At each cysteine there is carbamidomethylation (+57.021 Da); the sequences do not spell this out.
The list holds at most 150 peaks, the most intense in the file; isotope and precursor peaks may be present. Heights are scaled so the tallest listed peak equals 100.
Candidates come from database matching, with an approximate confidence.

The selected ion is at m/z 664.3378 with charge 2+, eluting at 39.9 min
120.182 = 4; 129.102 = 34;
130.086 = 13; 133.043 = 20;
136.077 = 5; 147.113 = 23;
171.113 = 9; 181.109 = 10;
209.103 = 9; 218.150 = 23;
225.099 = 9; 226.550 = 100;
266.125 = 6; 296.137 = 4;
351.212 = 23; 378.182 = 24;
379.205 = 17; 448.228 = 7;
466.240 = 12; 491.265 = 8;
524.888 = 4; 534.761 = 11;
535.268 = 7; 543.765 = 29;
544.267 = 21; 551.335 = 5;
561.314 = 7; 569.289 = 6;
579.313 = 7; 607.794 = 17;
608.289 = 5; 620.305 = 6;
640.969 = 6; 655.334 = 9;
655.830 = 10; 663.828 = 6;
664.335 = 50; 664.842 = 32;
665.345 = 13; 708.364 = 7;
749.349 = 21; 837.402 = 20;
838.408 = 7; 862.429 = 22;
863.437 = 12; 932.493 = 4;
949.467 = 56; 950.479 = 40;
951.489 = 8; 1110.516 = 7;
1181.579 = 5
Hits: {"LGAHSIEELCAK": "99%"}
Molecular formula: C56H94N16O19S
Bonds covered: 11 of 11
Neutral mass: 1326.661 Da
Peptide ends: one end was not made by the enzyme
Labelled peaks:
- 129.102: y1-H2O
- 130.086: y1-NH3
- 133.043: imm. C(cam)
- 147.113: y1
- 171.113: b2
- 181.109: internal AH-CO
- 209.103: internal AH
- 218.150: y2
- 225.099: internal HS
- 266.125: internal GAH
- 296.137: internal AHS
- 351.212: a4
- 378.182: y3
- 379.205: b4
- 448.228: b5-H2O
- 466.240: b5
- 491.265: y4
- 534.761: y9-H2O++
- 543.765: y9++
- 544.267: y9++ isotope
- 561.314: b6-H2O
- 579.313: b6
- 607.794: y11++
- 620.305: y5
- 655.334: p-H2O++
- 655.830: p-NH3++
- 664.335: p++
- 664.842: p++ isotope
- 665.345: p++ 2nd isotope
- 708.364: b7
- 749.349: y6
- 837.402: b8
- 838.408: b8 isotope
- 862.429: y7
- 863.437: y7 isotope
- 932.493: b9-H2O
- 949.467: y8
- 950.479: y8 isotope
- 951.489: y8 2nd isotope
- 1110.516: b10
- 1181.579: b11

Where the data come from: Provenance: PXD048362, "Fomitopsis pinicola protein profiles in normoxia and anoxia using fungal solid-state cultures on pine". The analysed material came from Fomitopsis pinicola. Digestion of the proteins employed trypsin. Instrument for these spectra: Orbitrap Exploris 480.